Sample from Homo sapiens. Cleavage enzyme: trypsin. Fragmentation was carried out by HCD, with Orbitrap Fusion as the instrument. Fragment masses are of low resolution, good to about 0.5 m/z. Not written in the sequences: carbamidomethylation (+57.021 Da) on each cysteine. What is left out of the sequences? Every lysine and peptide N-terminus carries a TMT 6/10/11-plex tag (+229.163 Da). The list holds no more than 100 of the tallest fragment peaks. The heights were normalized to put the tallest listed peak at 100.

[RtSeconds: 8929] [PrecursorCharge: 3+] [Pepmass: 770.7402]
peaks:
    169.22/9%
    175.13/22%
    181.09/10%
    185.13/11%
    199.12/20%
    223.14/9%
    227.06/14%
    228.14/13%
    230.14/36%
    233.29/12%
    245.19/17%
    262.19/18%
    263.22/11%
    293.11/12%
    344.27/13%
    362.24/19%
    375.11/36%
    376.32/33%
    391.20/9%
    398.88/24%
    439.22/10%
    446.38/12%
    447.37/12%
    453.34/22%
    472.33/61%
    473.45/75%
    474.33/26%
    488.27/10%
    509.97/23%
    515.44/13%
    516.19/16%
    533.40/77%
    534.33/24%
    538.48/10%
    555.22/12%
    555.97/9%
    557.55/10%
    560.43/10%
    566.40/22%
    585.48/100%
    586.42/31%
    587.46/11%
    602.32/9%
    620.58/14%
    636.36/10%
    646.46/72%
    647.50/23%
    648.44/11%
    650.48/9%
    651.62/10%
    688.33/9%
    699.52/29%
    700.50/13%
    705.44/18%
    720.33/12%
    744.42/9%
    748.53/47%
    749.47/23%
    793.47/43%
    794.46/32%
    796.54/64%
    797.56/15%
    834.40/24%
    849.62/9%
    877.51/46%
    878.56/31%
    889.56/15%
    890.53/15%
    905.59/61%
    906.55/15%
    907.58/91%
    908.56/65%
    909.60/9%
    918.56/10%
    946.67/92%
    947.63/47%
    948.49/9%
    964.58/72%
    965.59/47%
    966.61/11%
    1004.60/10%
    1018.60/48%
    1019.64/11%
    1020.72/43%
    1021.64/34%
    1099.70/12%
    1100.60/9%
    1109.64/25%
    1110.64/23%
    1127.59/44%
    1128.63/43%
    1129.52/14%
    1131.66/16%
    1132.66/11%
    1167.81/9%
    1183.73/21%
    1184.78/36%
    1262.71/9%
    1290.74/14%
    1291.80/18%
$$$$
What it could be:
1) NQLYESYYLNFISAISR | 99%
Chemical formula: C104[13C]4H161N24[15N]O31 | Calculated monoisotopic mass: 2309.1895 Da | Precursor mass error: +4.0 ppm | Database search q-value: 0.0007 | Organism: Homo sapiens
Ion assignments:
175.13,y1
245.19,y2-17
262.19,y2
344.27,b1
446.38,y4
472.33,b2
533.40,y5
534.33,y5 iso1
585.48,b3
586.42,b3 iso1
646.46,y6
647.50,y6 iso1
748.53,b4
749.47,b4 iso1
793.47,y7
877.51,b5
878.56,b5 iso1
889.56,b12^2 or y8-18
907.58,y8
908.56,y8 iso1
964.58,b6
965.59,b6 iso1
1020.72,y9
1021.64,y9 iso1
1109.64,b7-18
1127.59,b7
1183.73,y10
1290.74,b8